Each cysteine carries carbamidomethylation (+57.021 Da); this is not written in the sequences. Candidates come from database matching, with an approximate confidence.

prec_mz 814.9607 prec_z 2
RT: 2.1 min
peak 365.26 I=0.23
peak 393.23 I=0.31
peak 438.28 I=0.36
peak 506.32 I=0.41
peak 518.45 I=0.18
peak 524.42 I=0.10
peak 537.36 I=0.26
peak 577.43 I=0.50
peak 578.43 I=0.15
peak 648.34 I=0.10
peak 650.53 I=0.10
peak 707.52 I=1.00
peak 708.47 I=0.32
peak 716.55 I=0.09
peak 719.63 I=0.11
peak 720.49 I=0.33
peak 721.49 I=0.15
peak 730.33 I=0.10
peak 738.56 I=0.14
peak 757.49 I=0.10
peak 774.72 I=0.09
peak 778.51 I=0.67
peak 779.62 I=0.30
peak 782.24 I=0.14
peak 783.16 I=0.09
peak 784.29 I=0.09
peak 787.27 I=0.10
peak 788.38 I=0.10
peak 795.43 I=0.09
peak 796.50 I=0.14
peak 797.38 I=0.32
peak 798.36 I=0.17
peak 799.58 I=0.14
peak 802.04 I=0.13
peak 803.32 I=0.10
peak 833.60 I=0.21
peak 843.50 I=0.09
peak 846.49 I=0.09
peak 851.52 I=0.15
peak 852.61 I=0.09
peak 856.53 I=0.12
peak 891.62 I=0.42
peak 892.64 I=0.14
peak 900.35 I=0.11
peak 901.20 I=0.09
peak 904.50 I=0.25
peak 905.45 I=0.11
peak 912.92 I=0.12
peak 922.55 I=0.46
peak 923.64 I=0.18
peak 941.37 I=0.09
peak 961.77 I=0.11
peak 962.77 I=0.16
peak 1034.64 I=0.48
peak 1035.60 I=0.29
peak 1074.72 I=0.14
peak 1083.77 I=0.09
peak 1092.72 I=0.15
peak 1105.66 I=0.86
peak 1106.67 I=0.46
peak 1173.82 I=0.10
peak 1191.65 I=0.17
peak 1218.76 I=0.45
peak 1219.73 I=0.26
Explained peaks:
ion	m/z
y4	438.28
y5 +V	537.36
y6 +I	650.53
y7 +G	707.52
y8 +A	778.51
y9 +I	891.62
y10 +E[+14.0157]	1034.64
y11 +A	1105.66
y12 +L	1218.76
b5	524.42
b7 +AE[+14.0157]	738.56
b8 +I	851.52
b9 +A	922.55
b11 +GI	1092.72
b12 +V	1191.65
b4-H2O	393.23
b5-H2O	506.32
b6-H2O	577.43
b7-H2O	720.49
b8-H2O	833.60
b9-H2O	904.50
b11-H2O	1074.72
b12-H2O	1173.82
b6-H2O iso1	578.43
y7 iso1	708.47
b7-H2O iso1	721.49
y8 iso1	779.62
b8 iso1	852.61
y9 iso1	892.64
b9-H2O iso1	905.45
b9 iso1	923.64
y10 iso1	1035.60
y11 iso1	1106.67
y12 iso1	1219.73
Candidate: EPAILAE[+14.0157]IAGIVSFGK
Certainty: 0.90
Chemical formula: C76H125N17O22
Precursor mass error: -7.2 ppm
Precursor neutral mass: 1627.907 Da

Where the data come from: Digested with trypsin. Recorded on LTQ Orbitrap Velos. Fragments were measured at unit resolution, so match them within 0.5 m/z.